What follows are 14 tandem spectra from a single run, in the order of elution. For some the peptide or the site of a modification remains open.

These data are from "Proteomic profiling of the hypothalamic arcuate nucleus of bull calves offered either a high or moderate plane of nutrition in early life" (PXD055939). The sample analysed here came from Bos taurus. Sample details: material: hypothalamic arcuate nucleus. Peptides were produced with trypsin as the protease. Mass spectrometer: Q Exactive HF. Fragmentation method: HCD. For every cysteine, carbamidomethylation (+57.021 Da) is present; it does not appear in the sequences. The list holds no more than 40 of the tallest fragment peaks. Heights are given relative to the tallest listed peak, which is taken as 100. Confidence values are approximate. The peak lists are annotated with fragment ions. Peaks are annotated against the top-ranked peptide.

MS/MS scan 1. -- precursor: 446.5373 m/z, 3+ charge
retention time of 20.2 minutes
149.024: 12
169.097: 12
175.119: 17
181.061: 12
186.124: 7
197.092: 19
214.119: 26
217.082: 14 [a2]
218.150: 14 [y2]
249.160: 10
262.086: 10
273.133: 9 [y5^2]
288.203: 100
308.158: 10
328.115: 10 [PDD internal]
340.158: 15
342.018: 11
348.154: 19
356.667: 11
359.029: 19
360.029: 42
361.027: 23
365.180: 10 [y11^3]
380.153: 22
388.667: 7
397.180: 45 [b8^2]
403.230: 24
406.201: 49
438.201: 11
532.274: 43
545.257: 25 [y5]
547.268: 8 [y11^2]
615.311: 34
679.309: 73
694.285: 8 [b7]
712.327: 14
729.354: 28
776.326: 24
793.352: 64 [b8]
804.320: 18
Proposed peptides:
#1 DEGPHSAVPDDAK (good)
PTMs: none; Chemical formula: C55H84N16O23; Calculated monoisotopic mass: 1336.5895 Da

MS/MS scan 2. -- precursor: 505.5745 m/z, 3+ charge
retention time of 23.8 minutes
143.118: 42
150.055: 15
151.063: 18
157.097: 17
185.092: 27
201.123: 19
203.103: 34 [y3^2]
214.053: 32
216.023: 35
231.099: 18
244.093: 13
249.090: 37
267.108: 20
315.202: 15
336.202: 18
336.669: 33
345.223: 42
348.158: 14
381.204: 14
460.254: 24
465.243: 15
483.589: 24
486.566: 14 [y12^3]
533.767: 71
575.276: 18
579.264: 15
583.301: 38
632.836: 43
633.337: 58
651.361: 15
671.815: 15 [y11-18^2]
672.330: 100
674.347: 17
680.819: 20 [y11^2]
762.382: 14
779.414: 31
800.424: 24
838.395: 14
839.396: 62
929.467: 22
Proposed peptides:
#1 GPEENLDQAREEK (tentative)

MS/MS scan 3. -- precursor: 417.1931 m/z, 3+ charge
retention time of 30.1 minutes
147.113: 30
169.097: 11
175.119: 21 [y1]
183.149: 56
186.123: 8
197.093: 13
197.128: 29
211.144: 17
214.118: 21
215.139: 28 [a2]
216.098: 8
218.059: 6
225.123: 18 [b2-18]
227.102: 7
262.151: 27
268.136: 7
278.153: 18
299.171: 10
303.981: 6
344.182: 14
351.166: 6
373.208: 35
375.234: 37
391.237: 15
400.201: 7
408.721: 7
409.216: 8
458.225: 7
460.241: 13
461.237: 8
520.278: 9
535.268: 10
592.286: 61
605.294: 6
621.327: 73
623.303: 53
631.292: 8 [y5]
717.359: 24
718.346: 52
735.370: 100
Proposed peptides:
#1 ELGATM(+15.99)DGFHR (tentative)

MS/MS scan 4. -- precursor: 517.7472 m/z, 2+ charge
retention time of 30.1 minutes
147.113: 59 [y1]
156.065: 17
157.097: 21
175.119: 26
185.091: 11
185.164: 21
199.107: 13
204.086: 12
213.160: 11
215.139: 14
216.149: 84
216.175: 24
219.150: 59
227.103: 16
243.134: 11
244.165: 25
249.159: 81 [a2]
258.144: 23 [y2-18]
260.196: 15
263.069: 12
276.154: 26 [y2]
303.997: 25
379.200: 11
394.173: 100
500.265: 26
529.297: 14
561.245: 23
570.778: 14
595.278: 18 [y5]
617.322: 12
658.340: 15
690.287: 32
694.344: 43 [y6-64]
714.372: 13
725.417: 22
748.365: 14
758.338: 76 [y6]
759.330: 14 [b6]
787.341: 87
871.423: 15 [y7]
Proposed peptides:
#1 YLYAM(+15.99)TEK (firm)
PTMs: oxidation on M5; Chemical formula: C47H71N9O15S; Calculated monoisotopic mass: 1033.4790 Da

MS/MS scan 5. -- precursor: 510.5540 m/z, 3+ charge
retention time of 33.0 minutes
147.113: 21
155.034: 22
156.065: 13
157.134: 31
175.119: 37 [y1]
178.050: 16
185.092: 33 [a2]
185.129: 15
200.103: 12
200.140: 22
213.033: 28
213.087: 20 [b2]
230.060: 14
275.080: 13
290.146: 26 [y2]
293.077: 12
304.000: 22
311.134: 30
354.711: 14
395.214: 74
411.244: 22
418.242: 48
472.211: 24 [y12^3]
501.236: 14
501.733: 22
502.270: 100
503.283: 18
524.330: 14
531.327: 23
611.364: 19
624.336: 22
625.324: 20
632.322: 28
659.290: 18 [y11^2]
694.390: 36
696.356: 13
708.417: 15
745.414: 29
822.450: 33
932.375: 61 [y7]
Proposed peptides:
#1 DPDAAKPEDWDDR (good)
PTMs: none; Chemical formula: C64H92N18O26; Calculated monoisotopic mass: 1528.6430 Da

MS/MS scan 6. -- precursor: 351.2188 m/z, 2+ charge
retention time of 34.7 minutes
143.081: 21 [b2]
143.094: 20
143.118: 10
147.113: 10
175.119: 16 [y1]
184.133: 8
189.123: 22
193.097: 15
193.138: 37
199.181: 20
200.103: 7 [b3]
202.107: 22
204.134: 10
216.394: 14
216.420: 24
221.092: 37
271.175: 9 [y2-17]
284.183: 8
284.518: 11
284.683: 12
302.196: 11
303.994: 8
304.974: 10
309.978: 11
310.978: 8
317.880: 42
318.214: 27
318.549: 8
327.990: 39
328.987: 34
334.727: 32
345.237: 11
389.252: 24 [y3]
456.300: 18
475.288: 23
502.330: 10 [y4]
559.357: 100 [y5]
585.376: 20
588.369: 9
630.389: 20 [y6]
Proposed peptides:
#1 AAGLTLR (firm)
PTMs: none; Chemical formula: C30H56N10O9; Calculated monoisotopic mass: 700.4232 Da

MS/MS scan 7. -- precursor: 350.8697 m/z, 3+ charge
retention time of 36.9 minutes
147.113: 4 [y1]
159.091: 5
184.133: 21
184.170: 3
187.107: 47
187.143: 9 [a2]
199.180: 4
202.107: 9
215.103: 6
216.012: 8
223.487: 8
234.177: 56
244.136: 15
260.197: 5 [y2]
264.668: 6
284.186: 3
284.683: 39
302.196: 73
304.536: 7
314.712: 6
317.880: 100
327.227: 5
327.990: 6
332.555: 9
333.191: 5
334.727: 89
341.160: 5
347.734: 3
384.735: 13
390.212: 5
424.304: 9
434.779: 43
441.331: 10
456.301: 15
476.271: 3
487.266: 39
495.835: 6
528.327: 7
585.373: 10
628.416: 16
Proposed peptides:
#1 TLLNHPDIK (good)
PTMs: none; Chemical formula: C47H79N13O14; Calculated monoisotopic mass: 1049.5869 Da

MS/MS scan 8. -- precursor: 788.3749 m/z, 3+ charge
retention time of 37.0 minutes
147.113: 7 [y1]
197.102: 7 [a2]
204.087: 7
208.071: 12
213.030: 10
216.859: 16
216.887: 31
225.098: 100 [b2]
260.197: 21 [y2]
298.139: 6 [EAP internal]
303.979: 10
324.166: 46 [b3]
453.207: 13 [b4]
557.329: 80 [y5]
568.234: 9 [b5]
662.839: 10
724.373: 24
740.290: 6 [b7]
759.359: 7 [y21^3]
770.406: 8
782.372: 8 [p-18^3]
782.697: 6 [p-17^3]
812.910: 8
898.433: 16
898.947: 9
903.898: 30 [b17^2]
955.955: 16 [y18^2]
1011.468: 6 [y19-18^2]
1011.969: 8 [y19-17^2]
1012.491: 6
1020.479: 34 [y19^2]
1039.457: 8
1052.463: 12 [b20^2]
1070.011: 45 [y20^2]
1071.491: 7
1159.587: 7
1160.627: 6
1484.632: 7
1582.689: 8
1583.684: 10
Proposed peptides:
#1 SHVEDGDVAEAPRAEQDPAELK (good)
PTMs: none; Chemical formula: C98H155N29O39; Calculated monoisotopic mass: 2362.1037 Da

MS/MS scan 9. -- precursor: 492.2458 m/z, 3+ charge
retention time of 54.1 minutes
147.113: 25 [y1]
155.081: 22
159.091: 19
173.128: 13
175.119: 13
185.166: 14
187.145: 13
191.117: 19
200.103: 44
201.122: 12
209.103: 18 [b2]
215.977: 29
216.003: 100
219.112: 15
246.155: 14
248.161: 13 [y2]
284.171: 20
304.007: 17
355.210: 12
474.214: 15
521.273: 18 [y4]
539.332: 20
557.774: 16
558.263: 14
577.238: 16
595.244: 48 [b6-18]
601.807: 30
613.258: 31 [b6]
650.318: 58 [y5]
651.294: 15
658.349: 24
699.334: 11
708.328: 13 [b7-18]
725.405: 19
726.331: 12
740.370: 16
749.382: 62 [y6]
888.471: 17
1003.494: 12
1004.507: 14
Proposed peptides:
#1 HATDTSLVECLTK (firm)
PTMs: only the fixed ones; Chemical formula: C61H103N17O23S; Calculated monoisotopic mass: 1473.7133 Da
Likely interfering peptide: AGAAAQDYWALAHK/3 at m/z 491.58, with 200.103 [b3], 284.171 [y2], 355.210 [y3], 539.332 [y5], 725.405 [y6], 888.471 [y7], 1003.494 [y8]

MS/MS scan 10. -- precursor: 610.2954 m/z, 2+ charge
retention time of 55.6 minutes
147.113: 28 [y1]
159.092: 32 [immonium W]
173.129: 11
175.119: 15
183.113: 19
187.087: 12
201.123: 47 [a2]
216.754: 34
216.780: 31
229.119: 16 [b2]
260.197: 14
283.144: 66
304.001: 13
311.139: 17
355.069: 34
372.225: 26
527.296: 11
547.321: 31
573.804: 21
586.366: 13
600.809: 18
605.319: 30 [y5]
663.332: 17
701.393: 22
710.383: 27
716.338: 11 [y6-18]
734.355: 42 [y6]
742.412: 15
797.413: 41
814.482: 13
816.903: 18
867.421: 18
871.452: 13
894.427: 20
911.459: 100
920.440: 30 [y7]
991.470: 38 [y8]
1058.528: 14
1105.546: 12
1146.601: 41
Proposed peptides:
#1 EVAWELEESK (firm)
PTMs: none; Chemical formula: C54H82N12O20; Calculated monoisotopic mass: 1218.5768 Da

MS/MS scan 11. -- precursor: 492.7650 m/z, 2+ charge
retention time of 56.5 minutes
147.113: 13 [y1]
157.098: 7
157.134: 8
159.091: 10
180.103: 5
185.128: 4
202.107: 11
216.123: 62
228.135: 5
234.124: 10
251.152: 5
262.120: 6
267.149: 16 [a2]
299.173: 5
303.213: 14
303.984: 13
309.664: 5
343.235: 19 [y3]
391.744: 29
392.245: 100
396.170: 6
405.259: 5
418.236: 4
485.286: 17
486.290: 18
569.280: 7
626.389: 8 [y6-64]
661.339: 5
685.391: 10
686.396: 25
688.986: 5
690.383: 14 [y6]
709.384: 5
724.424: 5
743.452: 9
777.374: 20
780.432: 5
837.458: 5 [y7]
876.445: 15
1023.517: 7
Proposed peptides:
#1 FFM(+15.99)TVPVK (good)
PTMs: oxidation on M3; Chemical formula: C48H73N9O11S; Calculated monoisotopic mass: 983.5150 Da
Likely interfering peptide: GVAINFVTEEDKR/3 at m/z 493.26, with 157.098 [b2], 228.135 [b3], 303.213 [y2], 777.374 [y6], 876.445 [y7], 1023.517 [y8]

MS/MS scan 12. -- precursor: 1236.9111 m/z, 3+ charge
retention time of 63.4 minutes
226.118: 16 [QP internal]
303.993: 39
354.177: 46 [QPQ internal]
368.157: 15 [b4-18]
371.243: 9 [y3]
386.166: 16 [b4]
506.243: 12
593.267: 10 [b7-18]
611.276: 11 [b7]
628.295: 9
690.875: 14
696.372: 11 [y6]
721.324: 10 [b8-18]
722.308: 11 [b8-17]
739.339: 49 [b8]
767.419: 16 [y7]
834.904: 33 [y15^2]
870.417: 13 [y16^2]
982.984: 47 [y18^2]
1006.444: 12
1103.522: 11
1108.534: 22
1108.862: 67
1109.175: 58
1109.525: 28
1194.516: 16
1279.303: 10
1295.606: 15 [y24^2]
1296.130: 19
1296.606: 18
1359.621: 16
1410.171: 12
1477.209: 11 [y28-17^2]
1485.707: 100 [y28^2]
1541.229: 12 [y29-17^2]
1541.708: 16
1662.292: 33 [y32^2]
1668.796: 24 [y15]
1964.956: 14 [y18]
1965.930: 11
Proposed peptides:
#1 EGAQPGAQPGPEPAAEEQPQAPEQFEEAAAHSTPVR (good)
PTMs: none; Chemical formula: C158H238N46O58; Calculated monoisotopic mass: 3707.7088 Da

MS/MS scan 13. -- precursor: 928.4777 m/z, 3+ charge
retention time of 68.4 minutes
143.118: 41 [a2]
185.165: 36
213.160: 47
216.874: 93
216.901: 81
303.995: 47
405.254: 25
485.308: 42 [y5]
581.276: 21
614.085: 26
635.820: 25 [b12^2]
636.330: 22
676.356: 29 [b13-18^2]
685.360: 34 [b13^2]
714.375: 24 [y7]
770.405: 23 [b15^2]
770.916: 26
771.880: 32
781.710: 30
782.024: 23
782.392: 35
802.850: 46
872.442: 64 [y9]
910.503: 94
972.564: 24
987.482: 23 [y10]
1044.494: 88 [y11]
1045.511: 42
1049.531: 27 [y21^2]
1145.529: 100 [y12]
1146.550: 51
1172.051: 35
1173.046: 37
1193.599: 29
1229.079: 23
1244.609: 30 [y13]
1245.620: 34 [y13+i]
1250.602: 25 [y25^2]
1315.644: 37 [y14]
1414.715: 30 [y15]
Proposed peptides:
#1 GIIDSTVGDQRQVVAVTGDGTNDGPALK (good)
PTMs: none; Chemical formula: C116H195N35O44; Calculated monoisotopic mass: 2782.4097 Da

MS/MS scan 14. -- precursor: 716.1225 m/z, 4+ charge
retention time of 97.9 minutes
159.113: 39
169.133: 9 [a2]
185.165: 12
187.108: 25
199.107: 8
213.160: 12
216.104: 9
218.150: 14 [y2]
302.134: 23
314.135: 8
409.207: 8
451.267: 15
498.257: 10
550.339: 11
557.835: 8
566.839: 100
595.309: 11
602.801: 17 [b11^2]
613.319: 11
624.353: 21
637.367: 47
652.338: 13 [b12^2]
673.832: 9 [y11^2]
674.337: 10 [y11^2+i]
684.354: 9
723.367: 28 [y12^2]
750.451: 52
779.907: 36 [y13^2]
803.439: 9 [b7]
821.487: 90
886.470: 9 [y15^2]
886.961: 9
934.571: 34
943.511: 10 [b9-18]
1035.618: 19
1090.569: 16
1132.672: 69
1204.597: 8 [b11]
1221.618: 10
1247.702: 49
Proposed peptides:
#1 PVIHIDQTGENVLVETLNHELYEAK (good)
PTMs: none; Chemical formula: C127H201N33O42; Calculated monoisotopic mass: 2860.4607 Da